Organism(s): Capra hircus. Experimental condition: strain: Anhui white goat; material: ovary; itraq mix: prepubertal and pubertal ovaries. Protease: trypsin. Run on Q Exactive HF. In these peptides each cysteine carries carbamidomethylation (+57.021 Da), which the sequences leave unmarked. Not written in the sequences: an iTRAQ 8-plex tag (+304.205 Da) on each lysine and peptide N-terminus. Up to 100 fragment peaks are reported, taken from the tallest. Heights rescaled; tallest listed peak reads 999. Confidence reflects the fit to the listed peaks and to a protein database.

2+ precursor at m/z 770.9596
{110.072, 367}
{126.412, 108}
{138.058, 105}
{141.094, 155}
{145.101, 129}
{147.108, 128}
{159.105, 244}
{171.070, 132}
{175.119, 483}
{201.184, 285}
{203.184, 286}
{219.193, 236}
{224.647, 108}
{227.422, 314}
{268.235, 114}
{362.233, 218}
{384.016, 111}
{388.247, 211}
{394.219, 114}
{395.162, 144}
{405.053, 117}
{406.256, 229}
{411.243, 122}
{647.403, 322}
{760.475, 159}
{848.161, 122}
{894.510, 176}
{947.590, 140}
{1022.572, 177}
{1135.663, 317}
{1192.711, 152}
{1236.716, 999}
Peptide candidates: {"TLQLIQEHVR": 0.99}
Modifications: only the fixed ones; Molecular formula: C61[13C]7H117N20[15N]O19; Mass error: +0.4 ppm; Residues the ladder does not order: I5-E7, H8-V9
Fragment ions: y_1 175.119, y_3 411.243, y_7 894.510, y_8 1022.572, y_9 1135.663, b_1 406.256, b_3 647.403, b_4 760.475, y_3-NH3 394.219, Imm-H 110.072